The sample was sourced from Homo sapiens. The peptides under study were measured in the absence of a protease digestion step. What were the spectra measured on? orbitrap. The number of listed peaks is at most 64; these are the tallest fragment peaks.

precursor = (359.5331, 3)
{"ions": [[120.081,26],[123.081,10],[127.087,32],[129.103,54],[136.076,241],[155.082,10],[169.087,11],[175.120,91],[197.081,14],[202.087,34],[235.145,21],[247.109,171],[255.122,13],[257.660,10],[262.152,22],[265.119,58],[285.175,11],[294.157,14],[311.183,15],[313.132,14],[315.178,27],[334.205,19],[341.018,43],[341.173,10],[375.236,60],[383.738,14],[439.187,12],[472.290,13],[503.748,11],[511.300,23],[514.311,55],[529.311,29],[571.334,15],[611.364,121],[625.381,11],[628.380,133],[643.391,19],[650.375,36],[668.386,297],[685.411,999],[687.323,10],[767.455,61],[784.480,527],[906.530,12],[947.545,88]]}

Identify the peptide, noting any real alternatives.
EYVGPRLSR - almost certain

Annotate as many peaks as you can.
175.120 y1; 262.152 y2; 375.236 y3; 685.411 y6; 784.480 y7; 947.545 y8; 514.311 y4-NH3; 257.660 y4-NH3++; 611.364 y5-NH3; 668.386 y6-NH3; 334.205 y6-H2O++; 767.455 y7-NH3; 383.738 y7-H2O++; 265.119 a2; 127.087 internal-GP-CO; 155.082 internal-GP; 311.183 internal-GPR; 136.076 immonium Y